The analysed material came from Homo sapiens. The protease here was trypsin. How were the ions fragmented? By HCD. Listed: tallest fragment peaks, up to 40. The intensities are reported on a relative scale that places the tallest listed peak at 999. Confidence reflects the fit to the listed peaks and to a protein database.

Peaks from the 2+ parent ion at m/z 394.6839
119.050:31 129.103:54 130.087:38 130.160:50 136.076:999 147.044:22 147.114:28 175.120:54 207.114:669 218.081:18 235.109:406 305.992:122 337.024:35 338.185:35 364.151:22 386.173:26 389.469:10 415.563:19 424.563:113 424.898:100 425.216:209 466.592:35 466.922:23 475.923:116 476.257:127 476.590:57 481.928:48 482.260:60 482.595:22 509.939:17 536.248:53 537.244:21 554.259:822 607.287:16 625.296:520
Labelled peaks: 136.076 -> immonium Y, 175.120 -> y1, 207.114 -> a2, 235.109 -> b2, 338.185 -> y2, 364.151 -> b3, 386.173 -> prec-NH3^2, 425.216 -> y3, 536.248 -> y4-H2O, 554.259 -> y4, 607.287 -> y5-H2O, 625.296 -> y5
Proposed peptide: YAESYR 98%
Elemental formula: C35H49N9O12
Theoretical neutral mass: 787.3501 Da
Mass error: +4.0 ppm
Backbone bonds with an ion: 5 of 5
Neutral mass: 787.353 Da
Residues whose order the peaks leave open: none